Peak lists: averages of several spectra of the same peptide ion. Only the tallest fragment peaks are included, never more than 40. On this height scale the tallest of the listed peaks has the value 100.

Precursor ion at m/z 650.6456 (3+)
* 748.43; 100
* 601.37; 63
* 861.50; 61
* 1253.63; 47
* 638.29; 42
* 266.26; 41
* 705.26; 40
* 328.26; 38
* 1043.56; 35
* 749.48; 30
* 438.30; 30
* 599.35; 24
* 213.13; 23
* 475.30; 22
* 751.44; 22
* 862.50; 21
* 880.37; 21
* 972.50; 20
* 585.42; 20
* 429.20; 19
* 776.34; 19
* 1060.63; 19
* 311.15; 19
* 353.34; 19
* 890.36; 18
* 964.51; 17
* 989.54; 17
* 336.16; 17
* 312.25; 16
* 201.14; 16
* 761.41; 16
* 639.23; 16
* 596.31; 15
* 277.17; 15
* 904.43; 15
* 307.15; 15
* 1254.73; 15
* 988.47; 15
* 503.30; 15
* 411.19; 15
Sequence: ANPDDTFEAQLFYGDL[+6.0201]K (99%)
Elemental formula: C82[13C]6H126N20O30 | Calculated monoisotopic mass: 1948.9150 Da | Explained intensity: 48%
Assignments:
266.26 y2
438.30 y4
596.31 b6-H2O
601.37 y5
748.43 y6
749.48 y6 13C
761.41 b7
776.34 b14-H2O++
861.50 y7
862.50 y7 13C
890.36 b8
972.50 y8-NH3
989.54 y8
1043.56 y9-NH3
1060.63 y9

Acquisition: Species: Escherichia coli. The technique used to fragment the peptides was HCD. Fragment tolerance: 0.5 m/z.